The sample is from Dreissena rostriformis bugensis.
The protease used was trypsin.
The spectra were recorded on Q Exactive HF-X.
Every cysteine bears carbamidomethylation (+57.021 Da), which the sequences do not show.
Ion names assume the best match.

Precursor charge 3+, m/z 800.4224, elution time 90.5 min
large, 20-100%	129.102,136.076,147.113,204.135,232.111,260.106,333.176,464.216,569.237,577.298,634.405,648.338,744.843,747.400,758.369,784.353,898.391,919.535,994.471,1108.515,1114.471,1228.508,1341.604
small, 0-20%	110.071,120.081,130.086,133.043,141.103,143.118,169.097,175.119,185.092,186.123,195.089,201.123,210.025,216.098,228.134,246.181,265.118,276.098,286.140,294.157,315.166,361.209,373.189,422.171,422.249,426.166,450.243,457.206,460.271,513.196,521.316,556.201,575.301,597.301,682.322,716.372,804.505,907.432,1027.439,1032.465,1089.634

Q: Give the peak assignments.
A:
147.11,y1+
204.14,y2+
333.18,y3+
464.22,y4+
577.30,y5+
648.34,y6+
747.40,y7+
907.43,y8+
994.47,y9+
1108.52,y10+
422.25,b4+
521.32,b5+
634.41,b6+
804.51,b8+
919.54,b9+
460.27,b9++
1089.63,b11+
129.10,y1-H2O+
130.09,y1-NH3+
186.12,y2-H2O+
315.17,y3-H2O+
286.14,int GID
294.16,int GHV
110.07,immonium H
133.04,immonium C(cam)

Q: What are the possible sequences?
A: VKGHVIGIDLGTTNSCVAIMEGK
Probability: 99%

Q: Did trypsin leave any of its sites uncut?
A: 1 skipped, after K2.

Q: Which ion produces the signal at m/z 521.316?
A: Identity of m/z 521.316: b5+ - the first 5 residues (VKGHV), charge 1+.

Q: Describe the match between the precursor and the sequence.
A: The expected m/z is 800.4189, making the error +4.4 ppm.

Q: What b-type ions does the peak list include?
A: b4, b5, b6, b8, b9 and b11.